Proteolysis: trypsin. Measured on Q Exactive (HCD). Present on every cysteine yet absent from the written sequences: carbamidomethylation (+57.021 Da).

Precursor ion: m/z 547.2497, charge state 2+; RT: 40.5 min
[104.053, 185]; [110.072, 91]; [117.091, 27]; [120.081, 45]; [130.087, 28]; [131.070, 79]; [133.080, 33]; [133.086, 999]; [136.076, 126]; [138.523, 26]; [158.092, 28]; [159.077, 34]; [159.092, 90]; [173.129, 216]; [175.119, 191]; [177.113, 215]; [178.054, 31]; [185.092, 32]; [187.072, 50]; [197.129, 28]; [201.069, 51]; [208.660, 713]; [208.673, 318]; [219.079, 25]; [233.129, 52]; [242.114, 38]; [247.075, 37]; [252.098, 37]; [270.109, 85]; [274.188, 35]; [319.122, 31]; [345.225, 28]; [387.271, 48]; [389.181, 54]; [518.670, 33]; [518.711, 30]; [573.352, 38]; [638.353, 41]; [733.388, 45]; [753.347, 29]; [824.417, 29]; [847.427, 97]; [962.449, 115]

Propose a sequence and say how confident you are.
MDNCWLVR
Match probability: 0.99

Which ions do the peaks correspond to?
immonium M: 104.053
y1-NH3+: 158.092
immonium W: 159.092
y1+: 175.119
a2+: 219.079
b2+: 247.075
y2+: 274.188
y3+: 387.271
y4+: 573.352
y5+: 733.388
y6+: 847.427
y7+: 962.449